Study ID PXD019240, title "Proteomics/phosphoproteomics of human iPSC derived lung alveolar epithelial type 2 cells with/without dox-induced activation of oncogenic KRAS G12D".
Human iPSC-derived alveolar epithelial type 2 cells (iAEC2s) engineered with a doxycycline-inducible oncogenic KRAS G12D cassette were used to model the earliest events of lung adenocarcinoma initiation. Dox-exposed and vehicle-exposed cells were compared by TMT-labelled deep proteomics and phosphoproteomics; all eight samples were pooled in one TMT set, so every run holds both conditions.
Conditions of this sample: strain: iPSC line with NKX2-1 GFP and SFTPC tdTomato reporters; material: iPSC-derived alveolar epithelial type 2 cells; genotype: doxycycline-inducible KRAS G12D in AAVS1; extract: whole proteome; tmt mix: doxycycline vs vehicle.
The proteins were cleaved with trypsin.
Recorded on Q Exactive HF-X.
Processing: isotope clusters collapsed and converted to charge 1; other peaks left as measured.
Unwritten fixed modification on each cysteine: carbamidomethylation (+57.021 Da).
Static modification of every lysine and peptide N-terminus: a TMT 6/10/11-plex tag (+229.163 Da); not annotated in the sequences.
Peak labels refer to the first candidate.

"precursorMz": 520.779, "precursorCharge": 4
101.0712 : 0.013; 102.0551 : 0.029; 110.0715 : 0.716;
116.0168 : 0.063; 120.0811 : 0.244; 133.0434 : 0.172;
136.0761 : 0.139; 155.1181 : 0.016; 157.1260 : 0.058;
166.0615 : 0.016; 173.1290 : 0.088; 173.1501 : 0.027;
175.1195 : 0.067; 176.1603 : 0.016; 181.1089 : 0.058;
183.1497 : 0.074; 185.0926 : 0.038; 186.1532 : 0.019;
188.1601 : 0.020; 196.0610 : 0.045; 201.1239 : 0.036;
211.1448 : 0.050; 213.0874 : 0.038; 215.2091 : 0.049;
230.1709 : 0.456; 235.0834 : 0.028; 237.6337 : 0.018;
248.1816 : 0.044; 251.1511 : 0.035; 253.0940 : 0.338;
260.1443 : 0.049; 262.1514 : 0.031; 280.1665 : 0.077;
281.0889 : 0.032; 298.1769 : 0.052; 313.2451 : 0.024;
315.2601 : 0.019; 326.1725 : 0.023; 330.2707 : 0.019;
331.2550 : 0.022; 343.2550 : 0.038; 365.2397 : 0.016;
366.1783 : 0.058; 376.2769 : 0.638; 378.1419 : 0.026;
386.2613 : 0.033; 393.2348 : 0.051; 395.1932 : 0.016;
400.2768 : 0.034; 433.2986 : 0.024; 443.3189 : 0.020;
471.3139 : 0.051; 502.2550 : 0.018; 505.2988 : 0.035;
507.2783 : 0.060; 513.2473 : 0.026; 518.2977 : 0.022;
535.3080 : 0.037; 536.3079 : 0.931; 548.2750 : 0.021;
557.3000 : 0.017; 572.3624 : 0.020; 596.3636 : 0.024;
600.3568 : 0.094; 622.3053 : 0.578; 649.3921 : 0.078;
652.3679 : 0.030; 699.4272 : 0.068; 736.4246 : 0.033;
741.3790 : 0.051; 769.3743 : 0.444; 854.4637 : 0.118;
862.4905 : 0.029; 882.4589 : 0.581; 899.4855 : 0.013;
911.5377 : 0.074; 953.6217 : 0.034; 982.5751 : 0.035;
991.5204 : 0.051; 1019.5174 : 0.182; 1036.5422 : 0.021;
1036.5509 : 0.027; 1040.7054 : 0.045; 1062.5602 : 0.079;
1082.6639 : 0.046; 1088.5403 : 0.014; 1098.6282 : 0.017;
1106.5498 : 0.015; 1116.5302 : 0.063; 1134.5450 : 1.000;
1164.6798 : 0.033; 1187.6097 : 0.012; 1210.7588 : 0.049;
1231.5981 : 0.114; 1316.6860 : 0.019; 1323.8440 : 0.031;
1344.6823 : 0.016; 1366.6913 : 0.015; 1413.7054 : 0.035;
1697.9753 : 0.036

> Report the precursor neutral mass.
The calculation (m/z − 1.00728) × 4 returns 2079.087 Da.

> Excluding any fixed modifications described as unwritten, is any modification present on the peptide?
No, there is none to report.

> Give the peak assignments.
y1 +K (376.2769); y2 +C (536.3079); y3 +L (649.3921); y4 +S (736.4246); b1 +Y (393.2348); b2 +N (507.2783); b3 +D (622.3053); b4 +F (769.3743); b5 +L (882.4589); b6 +H (1019.5174); b7 +D (1134.5450); b8 +P (1231.5981); b9 +L (1344.6823); y2-H2O (518.2977); y2-NH3 2+ (260.1443); b7-H2O (1116.5302); b10-H2O (1413.7054); a1 (365.2397); a4 (741.3790); a5 (854.4637); a6 (991.5204); a7 (1106.5498); a9 (1316.6860); int. LS-CO (173.1290); int. PL-CO (183.1497); int. DP-CO (185.0926); int. LS (201.1239); int. PL (211.1448); int. DP (213.0874); int. LH (251.1511); int. HD (253.0940); int. PLS-H2O (280.1665); int. PLS (298.1769); int. DPL (326.1725); int. LHD (366.1783); int. DFLH (513.2473); immonium H (110.0715); immonium F (120.0811); immonium C(cam) (133.0434); immonium Y (136.0761); intact tag (230.1709)

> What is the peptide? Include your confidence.
YNDFLHDPLSLCK
P(correct): 99%

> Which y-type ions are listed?
y1, y2, y3 and y4.

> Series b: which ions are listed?
b1, b2, b3, b4, b5, b6, b7, b8 and b9.

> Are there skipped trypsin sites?
No site was missed.